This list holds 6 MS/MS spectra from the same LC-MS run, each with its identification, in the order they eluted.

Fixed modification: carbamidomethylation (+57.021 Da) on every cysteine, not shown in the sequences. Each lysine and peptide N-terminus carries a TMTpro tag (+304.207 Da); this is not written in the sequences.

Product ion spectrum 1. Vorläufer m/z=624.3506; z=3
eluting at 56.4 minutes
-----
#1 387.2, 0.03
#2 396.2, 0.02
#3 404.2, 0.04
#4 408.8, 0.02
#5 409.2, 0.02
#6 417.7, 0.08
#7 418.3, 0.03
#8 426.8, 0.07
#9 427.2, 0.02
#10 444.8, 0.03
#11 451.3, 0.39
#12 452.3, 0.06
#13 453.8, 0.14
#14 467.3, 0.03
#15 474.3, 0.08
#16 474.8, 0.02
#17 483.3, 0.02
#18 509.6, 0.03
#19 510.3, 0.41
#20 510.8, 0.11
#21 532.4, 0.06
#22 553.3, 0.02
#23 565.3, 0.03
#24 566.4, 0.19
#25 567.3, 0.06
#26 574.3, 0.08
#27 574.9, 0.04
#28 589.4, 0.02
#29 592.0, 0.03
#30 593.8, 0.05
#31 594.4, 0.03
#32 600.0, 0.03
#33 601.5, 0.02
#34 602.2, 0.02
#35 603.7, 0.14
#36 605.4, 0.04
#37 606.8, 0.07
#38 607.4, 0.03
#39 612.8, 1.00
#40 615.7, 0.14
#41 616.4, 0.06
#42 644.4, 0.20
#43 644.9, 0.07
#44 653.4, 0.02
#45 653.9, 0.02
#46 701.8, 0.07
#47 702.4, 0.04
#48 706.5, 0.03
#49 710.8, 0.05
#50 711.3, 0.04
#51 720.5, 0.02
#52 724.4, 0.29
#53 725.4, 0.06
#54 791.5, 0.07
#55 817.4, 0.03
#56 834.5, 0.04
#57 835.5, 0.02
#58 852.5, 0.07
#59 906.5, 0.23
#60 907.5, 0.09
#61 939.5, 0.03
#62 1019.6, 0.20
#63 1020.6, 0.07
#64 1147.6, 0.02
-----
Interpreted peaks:
m/z 451.3: y1
m/z 566.4: y2
m/z 724.4: y4
m/z 852.5: y5
m/z 483.3: y6^2
m/z 404.2: b1
m/z 532.4: b3
m/z 720.5: b5
m/z 791.5: b6
m/z 396.2: b6^2
m/z 906.5: b7
m/z 453.8: b7^2
m/z 1019.6: b8
m/z 510.3: b8^2
m/z 1147.6: b9
m/z 574.3: b9^2
m/z 653.4: b11^2
m/z 605.4: y3-18
m/z 834.5: y5-18
m/z 615.7: b10-18^2
m/z 644.4: b11-18^2
m/z 452.3: y1 13C
m/z 907.5: b7 13C
m/z 1020.6: b8 13C
Rank 1: VGASTADLQTGDK
How sure: high
Other candidates: none found
Chemical formula: C67[13C]14H137N17[15N]4O28
Calculated mass: 1870.0293 Da
Bonds covered: 9 of 12

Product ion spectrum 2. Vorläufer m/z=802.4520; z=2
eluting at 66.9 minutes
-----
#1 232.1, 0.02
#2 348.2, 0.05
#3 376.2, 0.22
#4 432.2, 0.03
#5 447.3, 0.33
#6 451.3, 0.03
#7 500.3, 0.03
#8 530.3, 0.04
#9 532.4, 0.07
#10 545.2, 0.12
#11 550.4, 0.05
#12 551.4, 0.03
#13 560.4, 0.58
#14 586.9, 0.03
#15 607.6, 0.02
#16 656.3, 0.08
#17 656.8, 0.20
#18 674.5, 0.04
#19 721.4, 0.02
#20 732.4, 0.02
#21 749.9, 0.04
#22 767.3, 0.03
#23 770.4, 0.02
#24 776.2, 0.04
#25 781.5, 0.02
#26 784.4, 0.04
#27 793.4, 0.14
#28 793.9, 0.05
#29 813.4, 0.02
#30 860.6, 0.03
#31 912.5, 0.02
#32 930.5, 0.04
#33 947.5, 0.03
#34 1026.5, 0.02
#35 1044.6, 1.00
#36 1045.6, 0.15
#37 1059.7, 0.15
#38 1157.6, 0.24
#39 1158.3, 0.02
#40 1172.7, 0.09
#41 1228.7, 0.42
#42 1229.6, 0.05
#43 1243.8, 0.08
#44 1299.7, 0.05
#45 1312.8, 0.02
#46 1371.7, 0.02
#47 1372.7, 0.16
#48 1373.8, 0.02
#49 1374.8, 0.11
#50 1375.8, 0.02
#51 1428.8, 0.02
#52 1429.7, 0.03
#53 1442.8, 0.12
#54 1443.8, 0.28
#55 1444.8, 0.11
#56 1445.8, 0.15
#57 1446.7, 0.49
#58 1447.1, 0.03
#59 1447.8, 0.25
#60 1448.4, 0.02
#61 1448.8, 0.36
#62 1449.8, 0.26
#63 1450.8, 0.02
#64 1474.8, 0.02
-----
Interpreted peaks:
m/z 232.1: y2
m/z 432.2: y4
m/z 545.2: y5
m/z 674.5: y6
m/z 860.6: y8
m/z 947.5: y9
m/z 1044.6: y10
m/z 1157.6: y11
m/z 1228.7: y12
m/z 376.2: b1
m/z 447.3: b2
m/z 560.4: b3
m/z 1059.7: b8
m/z 1172.7: b9
m/z 1243.8: b10
m/z 1372.7: b11
m/z 1429.7: b12
m/z 656.3: y6-18
m/z 1026.5: y10-18
m/z 813.4: b6-18
m/z 912.5: b7-18
m/z 348.2: a1
m/z 532.4: a3
m/z 793.4: p-18^2
m/z 1045.6: y10 13C
m/z 1229.6: y12 13C
m/z 1373.8: b11 13C
Rank 1: AALPSSVELAEGR
How sure: high
Other candidates: none found
Chemical formula: C63[13C]7H119N17[15N]2O23
Calculated mass: 1602.8902 Da
Bonds covered: 11 of 12

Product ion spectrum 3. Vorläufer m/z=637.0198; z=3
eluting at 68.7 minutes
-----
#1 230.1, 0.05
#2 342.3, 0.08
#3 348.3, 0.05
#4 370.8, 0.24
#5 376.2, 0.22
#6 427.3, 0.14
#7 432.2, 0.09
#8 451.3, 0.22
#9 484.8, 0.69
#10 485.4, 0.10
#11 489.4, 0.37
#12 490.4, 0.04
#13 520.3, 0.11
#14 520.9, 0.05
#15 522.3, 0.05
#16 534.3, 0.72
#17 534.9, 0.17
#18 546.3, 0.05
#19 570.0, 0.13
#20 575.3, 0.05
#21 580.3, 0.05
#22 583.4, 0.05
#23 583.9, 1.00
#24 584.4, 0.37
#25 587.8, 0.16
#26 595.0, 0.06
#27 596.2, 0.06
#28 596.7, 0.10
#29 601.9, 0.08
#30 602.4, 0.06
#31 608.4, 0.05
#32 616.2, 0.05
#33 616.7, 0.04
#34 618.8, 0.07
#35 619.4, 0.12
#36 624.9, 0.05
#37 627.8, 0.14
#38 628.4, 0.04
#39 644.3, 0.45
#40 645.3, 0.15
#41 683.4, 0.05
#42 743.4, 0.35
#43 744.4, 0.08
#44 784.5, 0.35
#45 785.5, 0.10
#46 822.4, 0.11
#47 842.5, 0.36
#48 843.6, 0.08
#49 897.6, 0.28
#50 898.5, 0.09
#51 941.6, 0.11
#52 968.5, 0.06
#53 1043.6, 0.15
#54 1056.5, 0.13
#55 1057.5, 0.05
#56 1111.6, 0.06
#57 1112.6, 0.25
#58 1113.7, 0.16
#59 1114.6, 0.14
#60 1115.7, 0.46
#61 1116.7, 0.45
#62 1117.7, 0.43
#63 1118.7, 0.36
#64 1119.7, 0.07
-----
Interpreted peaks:
m/z 432.2: y4
m/z 644.3: y6
m/z 743.4: y7
m/z 842.5: y8
m/z 941.6: y9
m/z 1056.5: y10
m/z 489.4: b2
m/z 546.3: b3
m/z 683.4: b4
m/z 342.3: b4^2
m/z 370.8: b5^2
m/z 427.3: b6^2
m/z 968.5: b7
m/z 484.8: b7^2
m/z 534.3: b8^2
m/z 583.9: b9^2
m/z 490.4: b2 13C
m/z 645.3: y6 13C
m/z 744.4: y7 13C
m/z 843.6: y8 13C
m/z 1057.5: y10 13C
Rank 1: LAGHGLDVVVPDEAGR
How sure: high
Other candidates: none found
Chemical formula: C77[13C]7H138N22[15N]2O26
Calculated mass: 1908.0390 Da
Bonds covered: 10 of 15

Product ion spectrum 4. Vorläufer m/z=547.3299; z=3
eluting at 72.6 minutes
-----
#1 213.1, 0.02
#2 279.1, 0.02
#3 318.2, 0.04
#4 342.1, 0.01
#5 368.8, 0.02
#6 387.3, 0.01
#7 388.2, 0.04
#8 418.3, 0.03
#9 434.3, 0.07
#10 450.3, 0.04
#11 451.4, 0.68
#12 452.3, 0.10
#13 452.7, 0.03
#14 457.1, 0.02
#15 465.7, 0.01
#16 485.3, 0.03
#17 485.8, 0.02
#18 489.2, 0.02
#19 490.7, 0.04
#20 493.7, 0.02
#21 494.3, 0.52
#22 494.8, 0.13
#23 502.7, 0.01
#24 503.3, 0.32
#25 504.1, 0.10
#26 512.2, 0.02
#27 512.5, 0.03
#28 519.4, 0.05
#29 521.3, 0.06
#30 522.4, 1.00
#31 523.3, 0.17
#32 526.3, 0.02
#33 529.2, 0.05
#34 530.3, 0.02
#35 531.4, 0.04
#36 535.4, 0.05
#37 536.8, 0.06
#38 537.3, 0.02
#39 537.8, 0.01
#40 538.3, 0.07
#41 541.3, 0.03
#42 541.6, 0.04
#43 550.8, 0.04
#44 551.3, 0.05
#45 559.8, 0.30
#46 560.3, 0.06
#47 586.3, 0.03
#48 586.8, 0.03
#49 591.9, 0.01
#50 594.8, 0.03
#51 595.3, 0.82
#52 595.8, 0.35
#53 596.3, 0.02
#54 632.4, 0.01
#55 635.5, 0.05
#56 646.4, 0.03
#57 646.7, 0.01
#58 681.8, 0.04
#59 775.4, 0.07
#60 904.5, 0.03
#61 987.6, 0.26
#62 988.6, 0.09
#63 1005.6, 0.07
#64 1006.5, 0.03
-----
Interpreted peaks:
m/z 451.4: y1
m/z 522.4: y2
m/z 635.5: y3
m/z 318.2: y3^2
m/z 368.8: y4^2
m/z 418.3: b1
m/z 531.4: b2
m/z 646.4: b3
m/z 775.4: b4
m/z 388.2: b4^2
m/z 904.5: b5
m/z 1005.6: b6
m/z 559.8: b7^2
m/z 595.3: b8^2
m/z 434.3: y1-17
m/z 987.6: b6-18
m/z 494.3: b6-18^2
m/z 586.3: b8-18^2
m/z 503.3: b6^2 or a2
m/z 452.3: y1 13C
m/z 523.3: y2 13C
m/z 988.6: b6-18 13C
m/z 1006.5: b6 13C
Rank 1: IIDEETLAK
How sure: high
Other candidates: none found
Chemical formula: C61[13C]14H128N12[15N]4O23
Calculated mass: 1638.9689 Da
Bonds covered: 8 of 8

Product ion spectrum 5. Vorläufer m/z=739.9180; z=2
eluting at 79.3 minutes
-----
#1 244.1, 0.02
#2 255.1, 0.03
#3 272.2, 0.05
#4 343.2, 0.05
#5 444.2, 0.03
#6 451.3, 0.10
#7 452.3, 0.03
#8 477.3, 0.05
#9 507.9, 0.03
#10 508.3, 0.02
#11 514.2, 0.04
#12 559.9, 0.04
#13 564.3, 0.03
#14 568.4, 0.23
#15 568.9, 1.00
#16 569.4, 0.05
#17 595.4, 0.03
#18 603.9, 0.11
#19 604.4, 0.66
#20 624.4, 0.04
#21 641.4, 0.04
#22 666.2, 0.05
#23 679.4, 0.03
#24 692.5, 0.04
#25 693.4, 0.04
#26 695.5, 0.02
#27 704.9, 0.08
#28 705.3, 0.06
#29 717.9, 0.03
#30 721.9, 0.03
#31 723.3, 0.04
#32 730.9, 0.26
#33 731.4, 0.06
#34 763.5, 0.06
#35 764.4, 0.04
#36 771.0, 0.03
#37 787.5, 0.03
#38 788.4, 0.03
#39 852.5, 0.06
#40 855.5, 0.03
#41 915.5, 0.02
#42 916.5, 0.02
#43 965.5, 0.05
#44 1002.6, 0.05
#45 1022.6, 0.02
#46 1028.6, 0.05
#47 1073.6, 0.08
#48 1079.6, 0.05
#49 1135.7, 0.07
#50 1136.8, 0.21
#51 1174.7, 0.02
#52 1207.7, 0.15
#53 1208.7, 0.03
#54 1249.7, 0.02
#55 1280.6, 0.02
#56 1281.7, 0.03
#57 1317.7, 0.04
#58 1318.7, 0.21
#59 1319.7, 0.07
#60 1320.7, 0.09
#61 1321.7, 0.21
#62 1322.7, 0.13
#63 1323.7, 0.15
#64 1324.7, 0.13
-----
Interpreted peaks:
m/z 272.2: y2
m/z 514.2: y5
m/z 855.5: y8
m/z 1002.6: y9
m/z 1073.6: y10
m/z 477.3: b2
m/z 624.4: b3
m/z 852.5: b5
m/z 965.5: b6
m/z 1022.6: b7
m/z 1079.6: b8
m/z 1207.7: b9
m/z 255.1: y2-17
m/z 723.3: y7-17
m/z 730.9: p-18^2
m/z 1208.7: b9 13C
Rank 1: TAFDLLGGQPR
How sure: fairly high
Other candidates: none found
Chemical formula: C60[13C]7H108N16[15N]2O19
Calculated mass: 1477.8214 Da
Bonds covered: 8 of 10

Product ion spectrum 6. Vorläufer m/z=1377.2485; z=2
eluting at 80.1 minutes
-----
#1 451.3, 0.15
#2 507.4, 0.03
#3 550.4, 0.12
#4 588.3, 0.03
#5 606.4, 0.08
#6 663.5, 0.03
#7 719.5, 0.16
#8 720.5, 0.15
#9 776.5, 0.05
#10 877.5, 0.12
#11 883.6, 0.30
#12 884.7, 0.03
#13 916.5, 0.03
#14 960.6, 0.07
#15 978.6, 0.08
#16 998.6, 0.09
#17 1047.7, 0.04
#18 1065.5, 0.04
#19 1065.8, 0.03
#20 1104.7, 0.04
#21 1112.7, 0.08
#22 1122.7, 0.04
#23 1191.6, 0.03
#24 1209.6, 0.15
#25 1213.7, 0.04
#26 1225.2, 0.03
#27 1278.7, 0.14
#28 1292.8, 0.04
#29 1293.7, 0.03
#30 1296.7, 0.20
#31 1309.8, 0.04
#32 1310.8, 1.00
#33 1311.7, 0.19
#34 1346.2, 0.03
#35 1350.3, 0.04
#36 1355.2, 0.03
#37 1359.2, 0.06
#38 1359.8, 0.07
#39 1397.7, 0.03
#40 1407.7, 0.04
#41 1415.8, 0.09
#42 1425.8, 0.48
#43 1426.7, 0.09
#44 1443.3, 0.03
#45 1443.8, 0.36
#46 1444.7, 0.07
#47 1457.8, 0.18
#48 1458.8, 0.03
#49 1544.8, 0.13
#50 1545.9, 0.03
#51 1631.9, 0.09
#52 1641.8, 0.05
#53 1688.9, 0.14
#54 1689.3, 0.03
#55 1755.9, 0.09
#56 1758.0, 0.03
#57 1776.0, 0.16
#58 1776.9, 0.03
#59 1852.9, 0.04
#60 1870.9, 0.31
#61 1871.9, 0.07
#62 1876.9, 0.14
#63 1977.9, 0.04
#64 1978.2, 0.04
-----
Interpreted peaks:
m/z 451.3: y1
m/z 550.4: y2
m/z 663.5: y3
m/z 720.5: y4
m/z 883.6: y5
m/z 998.6: y6
m/z 1112.7: y7
m/z 1213.7: y8
m/z 1310.8: y9
m/z 1457.8: y10
m/z 1544.8: y11
m/z 1631.9: y12
m/z 1688.9: y13
m/z 1776.0: y14
m/z 1876.9: y15
m/z 507.4: b2
m/z 606.4: b3
m/z 719.5: b4
m/z 776.5: b5
m/z 877.5: b6
m/z 978.6: b7
m/z 1122.7: b9
m/z 1209.6: b10
m/z 1296.7: b11
m/z 1443.8: b12
m/z 1641.8: b14
m/z 1755.9: b15
m/z 1870.9: b16
m/z 1292.8: y9-18
m/z 1758.0: y14-18
m/z 588.3: b3-18
m/z 960.6: b7-18
m/z 1047.7: b8-18
m/z 1104.7: b9-18
m/z 1191.6: b10-18
m/z 1278.7: b11-18
m/z 1425.8: b12-18
m/z 1852.9: b16-18
m/z 1415.8: a12
m/z 884.7: y5 13C
m/z 1311.7: y9 13C
m/z 1426.7: b12-18 13C
m/z 1444.7: b12 13C
m/z 1458.8: y10 13C
m/z 1545.9: y11 13C
m/z 1776.9: y14 13C
m/z 1871.9: b16 13C
Rank 1: TTVLGTTSGSSFPTNDYGIVK
How sure: high
Other candidates: none found
Chemical formula: C110[13C]14H199N25[15N]4O40
Calculated mass: 2752.4780 Da
Bonds covered: 19 of 20

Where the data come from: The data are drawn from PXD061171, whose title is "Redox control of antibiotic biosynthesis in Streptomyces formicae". The specimen is from Streptomyces formicae. Recorded for this sample: material: whole-cell biomass; medium: SFM agar; time: 5 days growth. Peptides were produced with trypsin as the protease. MS2 spectra: CID, acquired on Orbitrap Eclipse. Fragment masses are of low resolution, good to about 0.5 m/z.